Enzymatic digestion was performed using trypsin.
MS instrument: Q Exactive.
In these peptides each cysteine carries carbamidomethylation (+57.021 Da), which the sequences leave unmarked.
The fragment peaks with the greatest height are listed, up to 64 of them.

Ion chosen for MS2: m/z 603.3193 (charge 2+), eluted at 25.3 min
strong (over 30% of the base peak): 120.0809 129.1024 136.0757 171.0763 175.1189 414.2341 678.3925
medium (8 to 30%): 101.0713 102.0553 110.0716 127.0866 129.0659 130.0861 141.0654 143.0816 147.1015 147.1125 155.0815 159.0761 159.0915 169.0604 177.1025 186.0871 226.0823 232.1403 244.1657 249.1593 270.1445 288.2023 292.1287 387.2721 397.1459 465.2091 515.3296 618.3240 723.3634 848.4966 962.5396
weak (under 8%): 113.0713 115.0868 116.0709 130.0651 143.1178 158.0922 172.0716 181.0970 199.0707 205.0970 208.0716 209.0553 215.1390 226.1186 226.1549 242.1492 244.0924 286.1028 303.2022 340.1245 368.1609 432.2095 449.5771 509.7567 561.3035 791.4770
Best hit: ENNGLYQVLR - firm
Mods: none | Monoisotopic mass: 1204.6200 Da | Bonds covered: 8 of 9 | Observed mass: 1204.624 Da | Residues whose order the peaks leave open: E1-N2
Assignments: 101.07 immonium Q | 102.06 a_1 | 136.08 immonium Y | 158.09 y_1-NH3 | 175.12 y_1 | 226.08 b_2-H2O | 244.09 b_2 | 288.20 y_2 | 340.12 b_3-H2O | 387.27 y_3 | 397.15 b_4-H2O | 515.33 y_4 | 678.39 y_5 | 791.48 y_6 | 848.50 y_7 | 962.54 y_8